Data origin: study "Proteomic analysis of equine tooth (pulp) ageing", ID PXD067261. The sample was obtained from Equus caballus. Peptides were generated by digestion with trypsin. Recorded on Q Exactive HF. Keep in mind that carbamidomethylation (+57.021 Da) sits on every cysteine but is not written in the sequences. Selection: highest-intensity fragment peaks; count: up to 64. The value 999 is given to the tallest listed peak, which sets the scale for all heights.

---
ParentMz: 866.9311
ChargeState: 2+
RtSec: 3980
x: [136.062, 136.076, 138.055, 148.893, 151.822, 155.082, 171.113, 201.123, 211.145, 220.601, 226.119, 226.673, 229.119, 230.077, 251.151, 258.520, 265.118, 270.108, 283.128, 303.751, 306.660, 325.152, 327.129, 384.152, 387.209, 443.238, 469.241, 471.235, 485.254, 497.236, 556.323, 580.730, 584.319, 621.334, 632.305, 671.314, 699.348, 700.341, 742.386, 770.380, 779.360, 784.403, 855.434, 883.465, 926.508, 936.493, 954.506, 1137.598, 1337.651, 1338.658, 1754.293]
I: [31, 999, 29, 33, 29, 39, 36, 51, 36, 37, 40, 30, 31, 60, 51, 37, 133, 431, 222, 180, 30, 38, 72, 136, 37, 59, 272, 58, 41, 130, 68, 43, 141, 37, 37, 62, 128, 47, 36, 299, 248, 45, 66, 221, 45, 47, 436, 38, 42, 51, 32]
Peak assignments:
283.128 y2 +YT
779.360 y8
700.341 y14++
471.235 b4
584.319 b5 +L
699.348 b6 +D
770.380 b7 +A
883.465 b8 +L
954.506 b9 +A
1337.651 b14
265.118 y2-H2O
936.493 b9-H2O
443.238 a4
556.323 a5
742.386 a7
926.508 a9
155.082 int. PG
171.113 int. GL
201.123 int. LD-CO
226.119 int. APG
229.119 int. LD
230.077 int. GDG
251.151 int. HL
270.108 int. PGD
327.129 int. PGDG
384.152 int. PGDGG
485.254 int. SFHL
497.236 int. PGDGGL
136.076 Imm-Y
1338.658 b14 13C
Candidates:
- VSFHLDALAPGDGGLYT 99%
Formula: C79H117N19O25; Precursor mass error: +0.5 ppm; Intensity explained: 79%; Cleavages seen: 9 of 16; Source protein: Alpha-1-B glycoprotein (A1BG, F6VJR6); Observed mass: 1731.848 Da; Specificity: one end was not made by the enzyme